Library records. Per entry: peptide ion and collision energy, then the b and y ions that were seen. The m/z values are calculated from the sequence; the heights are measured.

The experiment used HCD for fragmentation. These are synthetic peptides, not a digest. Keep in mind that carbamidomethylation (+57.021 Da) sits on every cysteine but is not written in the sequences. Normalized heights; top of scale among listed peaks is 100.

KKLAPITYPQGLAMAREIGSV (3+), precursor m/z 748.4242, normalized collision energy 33
118.086	29	y1
129.102	42	b2^2+
205.118	29	y2
257.197	15	b2
262.140	9	y3
370.281	10	b3
376.755	9	b7^2+
441.318	37	b4
458.287	10	b8^2+
506.813	7	b9^2+
538.371	7	b5
570.842	4	b10^2+
599.353	15	b11^2+
651.455	12	b6
655.895	12	b12^2+
660.367	15	y6
664.853	57	y13^2+
691.414	8	b13^2+
731.405	48	y7
746.385	5	y14^2+
752.503	34	b7
862.445	68	y8
915.566	66	b8
933.482	100	y9
935.024	4	b17^2+
991.566	10	b18^2+
1020.077	7	b19^2+
1046.566	18	y10
1103.588	77	y11
1140.678	5	b10
1197.699	8	b11
1231.646	18	y12
1328.699	28	y13

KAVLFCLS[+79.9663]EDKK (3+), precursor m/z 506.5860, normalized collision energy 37
147.113	48	y1
200.139	16	b2
275.208	74	y2
299.208	34	b3
390.235	22	y3
412.292	100	b4
519.277	12	y4
559.360	64	b5
686.276	4	y5
719.391	18	b6

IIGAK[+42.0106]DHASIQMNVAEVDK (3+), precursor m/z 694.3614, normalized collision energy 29
147.113	10	y1
227.175	18	b2
262.140	7	y2
284.197	3	b3
361.208	8	y3
490.251	6	y4
561.288	14	y5
660.356	3	y6
721.359	3	y13^2+
774.399	8	y7
899.444	5	y16^2+
905.440	10	y8
927.954	100	y17^2+
935.495	3	b9
984.496	15	y18^2+
1033.498	7	y9
1233.614	7	y11
1304.651	6	y12

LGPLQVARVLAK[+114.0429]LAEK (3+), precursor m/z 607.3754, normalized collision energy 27
147.113	6	y1
171.113	11	b2
268.166	8	b3
276.155	3	y2
347.193	3	y3
381.250	6	b4
418.261	6	b8^2+
460.277	6	y4
467.795	14	b9^2+
509.308	6	b5
524.337	6	b10^2+
571.356	6	y9^2+
606.875	39	y10^2+
608.377	3	b6
656.409	44	y11^2+
680.925	3	b12^2+
702.414	6	y5
720.438	94	y12^2+
773.452	22	y6
776.980	31	y13^2+
825.507	67	y14^2+
837.507	3	b15^2+
854.017	100	y15^2+
886.536	6	y7
934.583	6	b9

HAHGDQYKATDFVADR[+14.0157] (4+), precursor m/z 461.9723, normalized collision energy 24
188.103	3	y3^2+
189.135	9	y1
209.103	5	b2
237.637	7	y4^2+
259.609	4	b5^2+
304.162	11	y2
311.171	2	y5^2+
323.638	2	b6^2+
346.162	1	b3
370.509	2	b10^3+
375.199	100	y3
403.184	1	b4
408.851	12	b11^3+
457.874	13	b12^3+
469.217	2	b8^2+
474.267	24	y4
481.569	4	y12^3+
490.897	2	b13^3+
504.736	2	b9^2+
518.211	2	b5
546.262	4	y14^3+
555.260	6	b10^2+
612.773	37	b11^2+
621.336	5	y5
646.269	2	b6
686.307	86	b12^2+
721.849	1	y12^2+
735.842	4	b13^2+
736.362	3	y6
809.333	5	b7

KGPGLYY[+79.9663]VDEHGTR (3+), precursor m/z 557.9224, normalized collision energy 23
175.119	3	y1
186.124	3	b2
235.627	17	y4^2+
300.148	65	y5^2+
333.188	20	y3
357.662	4	y6^2+
407.196	2	y7^2+
430.191	8	b7^2+
453.282	3	b5
470.247	13	y4
528.711	4	y8^2+
599.290	3	y5
610.243	12	y9^2+
616.345	3	b6
670.290	17	b11^2+
695.295	11	y11^2+
714.317	11	y6
743.822	34	y12^2+
772.332	100	y13^2+
859.375	7	b7
958.443	4	b8
1073.470	44	b9
1202.513	8	b10

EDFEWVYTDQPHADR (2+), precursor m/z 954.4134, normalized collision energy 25
175.119	5	y1
245.077	6	b2
290.146	5	y2
361.183	6	y3
392.145	10	b3
498.242	4	y4
521.188	19	b4
551.749	2	y9^2+
595.295	35	y5
601.283	2	y10^2+
694.323	13	y11^2+
707.267	24	b5
723.353	24	y6
758.844	6	y12^2+
806.336	25	b6
832.379	11	y13^2+
838.380	16	y7
939.428	40	y8
969.399	6	b7
1070.447	2	b8
1102.491	100	y9
1185.474	3	b9
1201.560	47	y10
1313.532	2	b10
1387.639	22	y11
1516.682	3	y12
1547.644	3	b12
1618.681	2	b13

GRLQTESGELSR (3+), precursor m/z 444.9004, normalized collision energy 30
175.119	15	y1
214.130	6	b2
228.140	1	b4^2+
262.151	20	y2
278.664	4	b5^2+
324.669	2	y6^2+
327.214	7	b3
375.235	44	y3
455.272	32	b4
504.278	20	y4
556.320	28	b5
561.299	50	y5
648.331	100	y6
685.363	19	b6
772.395	3	b7
777.374	9	y7
829.416	4	b8
878.421	3	y8
958.459	3	b9